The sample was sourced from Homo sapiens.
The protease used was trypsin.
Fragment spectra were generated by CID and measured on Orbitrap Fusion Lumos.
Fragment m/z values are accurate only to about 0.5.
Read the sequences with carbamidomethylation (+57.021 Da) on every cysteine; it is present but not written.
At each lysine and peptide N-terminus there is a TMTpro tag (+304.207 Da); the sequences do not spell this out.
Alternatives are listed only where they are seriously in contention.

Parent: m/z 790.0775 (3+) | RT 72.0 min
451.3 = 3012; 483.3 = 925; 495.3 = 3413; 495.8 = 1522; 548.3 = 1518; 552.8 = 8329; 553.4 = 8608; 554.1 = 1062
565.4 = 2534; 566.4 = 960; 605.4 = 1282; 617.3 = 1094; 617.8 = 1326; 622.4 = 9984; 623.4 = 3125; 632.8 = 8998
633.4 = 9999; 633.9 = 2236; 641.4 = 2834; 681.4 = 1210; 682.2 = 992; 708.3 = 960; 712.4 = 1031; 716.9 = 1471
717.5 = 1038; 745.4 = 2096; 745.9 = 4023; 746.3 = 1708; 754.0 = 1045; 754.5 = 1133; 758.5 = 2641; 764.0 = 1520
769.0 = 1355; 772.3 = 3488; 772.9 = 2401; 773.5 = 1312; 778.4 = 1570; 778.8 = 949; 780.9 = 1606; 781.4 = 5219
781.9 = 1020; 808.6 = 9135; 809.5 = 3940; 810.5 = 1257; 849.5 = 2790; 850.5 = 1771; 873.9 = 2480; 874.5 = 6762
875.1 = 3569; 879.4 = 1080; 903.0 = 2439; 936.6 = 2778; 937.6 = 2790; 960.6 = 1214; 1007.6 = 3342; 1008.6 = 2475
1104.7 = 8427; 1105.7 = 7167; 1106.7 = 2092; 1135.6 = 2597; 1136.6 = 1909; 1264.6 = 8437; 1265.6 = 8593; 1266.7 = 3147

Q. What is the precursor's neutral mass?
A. 2367.211 Da, the result of (m/z minus 1.00728) times 3.

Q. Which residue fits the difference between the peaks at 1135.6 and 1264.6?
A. The spacing comes out at 129.0. That corresponds to glutamate (E), residue mass 129.0.

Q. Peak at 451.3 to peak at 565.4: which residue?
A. For a gap of 114.1, the match is asparagine (N), with residue mass 114.0.

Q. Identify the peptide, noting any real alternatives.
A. AACLESAQEPAGAWGNK [99%]

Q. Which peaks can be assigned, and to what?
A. 451.3 y1+, 548.3 y2-NH3+, 552.8 y8++, 565.4 y2+, 566.4 y2+ M+1, 605.4 y3-NH3+, 617.8 y9++, 622.4 y3+, 623.4 y3+ M+1, 632.8 b9++, 681.4 y10++ or b10++, 716.9 y11++ or b11++, 745.4 b12++, 780.9 b13++, 808.6 y4+, 809.5 y4+ M+1, 849.5 b5+, 850.5 b5+ M+1, 873.9 b14++, 879.4 y5+, 936.6 y6+ or b6+, 1007.6 y7+ or b7+, 1104.7 y8+, 1105.7 y8+ M+1, 1135.6 b8+, 1136.6 b8+ M+1, 1264.6 b9+